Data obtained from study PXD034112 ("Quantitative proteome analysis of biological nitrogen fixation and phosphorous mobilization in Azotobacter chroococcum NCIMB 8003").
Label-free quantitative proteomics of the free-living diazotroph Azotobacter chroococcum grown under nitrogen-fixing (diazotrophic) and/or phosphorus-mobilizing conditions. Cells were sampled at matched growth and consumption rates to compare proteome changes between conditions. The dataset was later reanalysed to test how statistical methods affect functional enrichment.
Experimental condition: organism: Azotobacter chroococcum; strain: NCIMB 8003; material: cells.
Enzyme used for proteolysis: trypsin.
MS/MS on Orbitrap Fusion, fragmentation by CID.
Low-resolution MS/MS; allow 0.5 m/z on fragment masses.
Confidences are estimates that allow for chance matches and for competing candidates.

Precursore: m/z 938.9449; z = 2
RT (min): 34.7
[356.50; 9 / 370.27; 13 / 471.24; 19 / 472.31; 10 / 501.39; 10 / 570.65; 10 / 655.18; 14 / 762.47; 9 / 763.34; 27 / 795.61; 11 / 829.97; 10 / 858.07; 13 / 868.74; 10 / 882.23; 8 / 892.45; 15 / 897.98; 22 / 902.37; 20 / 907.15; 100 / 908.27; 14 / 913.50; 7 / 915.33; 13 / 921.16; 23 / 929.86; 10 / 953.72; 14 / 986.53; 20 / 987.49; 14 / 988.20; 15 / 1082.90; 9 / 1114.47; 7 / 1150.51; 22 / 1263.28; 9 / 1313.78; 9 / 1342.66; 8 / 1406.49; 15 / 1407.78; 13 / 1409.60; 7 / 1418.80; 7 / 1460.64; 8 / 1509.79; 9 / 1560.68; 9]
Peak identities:
471.24	y5
762.47	y8 +SGF
986.53	y10 +SH
1406.49	b12
1560.68	b14 +PG
929.86	parent-H2O^2+
987.49	y10 isotope
Best hit: SSDKM[+15.9949]YYSHSGFPGGIK, probability 90%
Modifications: oxidation on M5
Precursor mass error: +15.5 ppm
Cleavages seen: 4 of 16
Neutral mass: 1875.875 Da